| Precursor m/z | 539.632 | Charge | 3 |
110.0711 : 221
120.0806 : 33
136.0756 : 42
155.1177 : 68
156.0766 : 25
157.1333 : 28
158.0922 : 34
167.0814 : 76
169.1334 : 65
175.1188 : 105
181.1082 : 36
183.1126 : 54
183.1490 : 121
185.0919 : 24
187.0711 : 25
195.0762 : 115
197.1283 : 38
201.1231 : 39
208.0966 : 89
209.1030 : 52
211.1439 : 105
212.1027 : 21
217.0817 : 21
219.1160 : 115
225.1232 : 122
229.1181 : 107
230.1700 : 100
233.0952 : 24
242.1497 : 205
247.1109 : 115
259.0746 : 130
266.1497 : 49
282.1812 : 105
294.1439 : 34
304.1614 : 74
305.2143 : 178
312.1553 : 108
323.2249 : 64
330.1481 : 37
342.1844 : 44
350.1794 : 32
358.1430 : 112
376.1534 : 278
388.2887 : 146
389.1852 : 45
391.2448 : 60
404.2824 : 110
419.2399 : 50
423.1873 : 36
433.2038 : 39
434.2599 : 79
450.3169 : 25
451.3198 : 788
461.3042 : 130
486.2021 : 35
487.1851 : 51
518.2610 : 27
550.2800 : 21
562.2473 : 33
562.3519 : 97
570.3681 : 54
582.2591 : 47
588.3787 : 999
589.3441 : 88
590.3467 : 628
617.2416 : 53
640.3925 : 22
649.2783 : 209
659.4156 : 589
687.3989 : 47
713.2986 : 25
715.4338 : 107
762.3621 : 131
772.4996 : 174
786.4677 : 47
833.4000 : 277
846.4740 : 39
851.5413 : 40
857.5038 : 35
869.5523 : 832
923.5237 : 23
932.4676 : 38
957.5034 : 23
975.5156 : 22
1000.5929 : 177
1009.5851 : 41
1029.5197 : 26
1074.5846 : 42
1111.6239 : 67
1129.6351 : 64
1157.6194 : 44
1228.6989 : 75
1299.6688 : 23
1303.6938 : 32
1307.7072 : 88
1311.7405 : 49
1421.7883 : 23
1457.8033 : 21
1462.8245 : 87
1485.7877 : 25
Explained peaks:
m/z 451.3198: y1
m/z 588.3787: y2
m/z 659.4156: y3
m/z 772.4996: y4
m/z 869.5523: y5
m/z 1000.5929: y6
m/z 1129.6351: y7
m/z 1228.6989: y8
m/z 242.1497: b2
m/z 389.1852: b3
m/z 1029.5197: b9
m/z 570.3681: y2-18
m/z 1111.6239: y7-18
m/z 1311.7405: y9-64
m/z 1485.7877: y10-18
m/z 225.1232: b2-17
m/z 181.1082: int(AH-28)
m/z 183.1490: int(PL-28)
m/z 201.1231: int(VE-28)
m/z 209.1030: int(AH)
m/z 211.1439: int(PL)
m/z 219.1160: int(M(+15.99)V-28)
m/z 229.1181: int(VE)
m/z 247.1109: int(M(+15.99)V)
m/z 282.1812: int(PLA)
m/z 342.1844: int(MPL)
m/z 358.1430: int(EMP)
m/z 376.1534: int(M(+15.99)VE)
m/z 419.2399: int(PLAH)
m/z 110.0711: imm. H
m/z 305.2143: whole tag
Candidates:
  LQM(+15.99)VEMPLAHK(+304.21) (99%)
Modifications: oxidation on M3 and a TMTpro tag on K11
Elemental formula: C65[13C]7H122N16[15N]2O19S2
Explained intensity: 56%
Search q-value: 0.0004
From protein: Serpin H1 (Serpinh1, P19324)
Position in protein: 252-262
Organism: Mus musculus
Residues whose order the peaks leave open: L1-Q2

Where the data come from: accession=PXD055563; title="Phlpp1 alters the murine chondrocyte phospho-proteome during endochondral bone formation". Source species: Mus musculus. Sample details: material: chondrocytes; extract: total protein (unenriched); fraction: 01. Proteolysis: trypsin. The mass spectrometer used for acquisition was Orbitrap Fusion Lumos.